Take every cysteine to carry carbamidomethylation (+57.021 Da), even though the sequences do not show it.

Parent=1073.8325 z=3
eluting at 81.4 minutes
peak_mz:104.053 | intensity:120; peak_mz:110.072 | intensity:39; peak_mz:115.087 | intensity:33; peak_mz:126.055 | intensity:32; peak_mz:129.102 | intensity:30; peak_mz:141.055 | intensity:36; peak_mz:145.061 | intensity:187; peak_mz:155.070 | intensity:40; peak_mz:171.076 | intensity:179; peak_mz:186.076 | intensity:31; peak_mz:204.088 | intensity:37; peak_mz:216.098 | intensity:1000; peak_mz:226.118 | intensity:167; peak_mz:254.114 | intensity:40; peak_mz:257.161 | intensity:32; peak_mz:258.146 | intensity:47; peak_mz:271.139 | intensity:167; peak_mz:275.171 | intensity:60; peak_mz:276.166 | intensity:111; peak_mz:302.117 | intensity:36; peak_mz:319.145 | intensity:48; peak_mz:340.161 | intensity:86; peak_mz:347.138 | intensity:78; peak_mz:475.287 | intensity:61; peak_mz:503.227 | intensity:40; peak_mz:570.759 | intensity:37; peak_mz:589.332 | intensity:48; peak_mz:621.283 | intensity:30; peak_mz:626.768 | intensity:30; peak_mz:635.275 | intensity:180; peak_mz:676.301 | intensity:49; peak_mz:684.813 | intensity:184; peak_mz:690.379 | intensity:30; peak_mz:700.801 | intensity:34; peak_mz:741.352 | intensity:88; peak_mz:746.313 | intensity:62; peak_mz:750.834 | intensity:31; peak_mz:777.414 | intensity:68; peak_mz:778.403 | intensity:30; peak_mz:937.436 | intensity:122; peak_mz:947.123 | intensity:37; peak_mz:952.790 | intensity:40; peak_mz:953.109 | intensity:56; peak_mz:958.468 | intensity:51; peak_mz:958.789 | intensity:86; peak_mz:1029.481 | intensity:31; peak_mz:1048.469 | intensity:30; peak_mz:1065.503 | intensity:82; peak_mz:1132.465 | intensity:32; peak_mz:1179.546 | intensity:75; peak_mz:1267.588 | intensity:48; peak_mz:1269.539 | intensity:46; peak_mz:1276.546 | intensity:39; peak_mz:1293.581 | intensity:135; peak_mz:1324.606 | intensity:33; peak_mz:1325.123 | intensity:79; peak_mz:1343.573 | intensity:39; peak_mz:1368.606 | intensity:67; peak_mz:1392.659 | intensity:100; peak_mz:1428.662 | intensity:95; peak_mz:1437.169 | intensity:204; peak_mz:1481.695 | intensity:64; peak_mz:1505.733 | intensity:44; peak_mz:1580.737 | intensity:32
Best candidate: SGAMPQNYQDSLGHEVIVNNQCSTNSLQK, probability 0.99
Theoretical neutral mass: 3218.4721 Da | Precursor mass error: +1.1 ppm | Share of listed intensity explained: 61% | Measured neutral mass: 3218.476 Da
Ion assignments: 275.171: y2 +QK; 475.287: y4 +SL; 589.332: y5 +N; 690.379: y6 +T; 777.414: y7 +S; 937.436: y8 +C; 1065.503: y9 +Q; 1179.546: y10 +N; 1293.581: y11 +N; 1392.659: y12 +V; 1505.733: y13 +I; 1267.588: y22++; 1324.606: y23++ +N; 1437.169: y25++ +PQ; 145.061: b2 +SG; 216.098: b3 +A; 347.138: b4 +M; 129.102: y1-H2O; 257.161: y2-H2O; 258.146: y2-NH3; 1048.469: y9-NH3; 1276.546: y11-NH3; 1428.662: y25-NH3++; 319.145: a4; 226.118: internal-PQ; 340.161: internal-PQN; 503.227: internal-PQNY; 746.313: internal-PQNYQD; 104.053: M immonium; 110.072: H immonium

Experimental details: Sample: Homo sapiens. The sample: material: ejaculated spermatozoa. Fragmented using HCD.